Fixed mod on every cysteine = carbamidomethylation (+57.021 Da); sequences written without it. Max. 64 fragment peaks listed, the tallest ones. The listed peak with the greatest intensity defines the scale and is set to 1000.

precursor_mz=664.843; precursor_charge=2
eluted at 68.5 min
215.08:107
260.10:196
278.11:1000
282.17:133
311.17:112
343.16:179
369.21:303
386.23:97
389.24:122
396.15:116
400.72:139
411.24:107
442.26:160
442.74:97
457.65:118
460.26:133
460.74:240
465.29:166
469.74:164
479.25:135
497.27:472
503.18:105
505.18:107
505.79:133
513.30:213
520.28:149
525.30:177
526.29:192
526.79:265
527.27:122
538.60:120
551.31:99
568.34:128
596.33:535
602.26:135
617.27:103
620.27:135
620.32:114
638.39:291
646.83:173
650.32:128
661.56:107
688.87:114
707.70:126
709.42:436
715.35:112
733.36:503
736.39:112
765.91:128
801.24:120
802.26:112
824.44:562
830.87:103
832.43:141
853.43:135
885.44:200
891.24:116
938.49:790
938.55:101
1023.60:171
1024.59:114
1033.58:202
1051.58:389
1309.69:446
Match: APVTQVLDGGLCV (0.99)
Modified residues: only the fixed ones
Molecular formula: C57H97N15O19S
Bonds covered: 7 of 12
Peak identities: [(278.11, "y2 +CV"), (620.27, "y6"), (733.36, "y7 +L"), (832.43, "y8 +V"), (369.21, "b4"), (497.27, "b5 +Q"), (596.33, "b6 +V"), (709.42, "b7 +L"), (824.44, "b8 +D"), (938.49, "b10 +GG"), (1051.58, "b11 +L"), (602.26, "y6-H2O"), (715.35, "y7-H2O"), (479.25, "b5-H2O"), (1033.58, "b11-H2O"), (568.34, "a6"), (343.16, "int(LDGG)"), (442.26, "int(TQVL)"), (525.30, "int(PVTQV)"), (638.39, "int(PVTQVL)")]

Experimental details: Digested with trypsin.